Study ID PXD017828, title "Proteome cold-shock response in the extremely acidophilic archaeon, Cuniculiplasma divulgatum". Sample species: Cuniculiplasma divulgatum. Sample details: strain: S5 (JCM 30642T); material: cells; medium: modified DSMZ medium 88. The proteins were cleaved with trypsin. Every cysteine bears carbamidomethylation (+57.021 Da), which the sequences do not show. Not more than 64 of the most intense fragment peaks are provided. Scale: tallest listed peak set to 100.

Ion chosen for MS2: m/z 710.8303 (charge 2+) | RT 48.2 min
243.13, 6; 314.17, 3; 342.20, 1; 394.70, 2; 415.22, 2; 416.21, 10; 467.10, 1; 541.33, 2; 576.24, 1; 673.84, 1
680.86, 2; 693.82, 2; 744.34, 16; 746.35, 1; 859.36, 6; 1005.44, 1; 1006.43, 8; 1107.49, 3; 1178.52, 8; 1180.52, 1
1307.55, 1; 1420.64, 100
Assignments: 416.21 = y4, 576.24 = y5 +C, 744.34 = y7 +PA, 859.36 = y8 +D, 1006.43 = y9 +F, 1107.49 = y10 +T, 1178.52 = y11 +A, 1307.55 = y12 +E, 243.13 = b2 +LE, 314.17 = b3 +A, 415.22 = b4 +T, 1005.44 = b9, 1420.64 = precursor
Match: LEATFDPACPDGK
ID confidence: 90%
Chemical formula: C61H93N15O22S | Theoretical neutral mass: 1419.6340 Da | Mass error: +8.5 ppm | Cleavages seen: 8 of 12 | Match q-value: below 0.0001 | Protein: Vitamin B12-dependent ribonucleotide reductase (CPM_1941, A0A1N5WV52) | Protein positions: 768-780 | Protein's organism: Cuniculiplasma divulgatum | Order taken from the database: P7-A8, P10-K13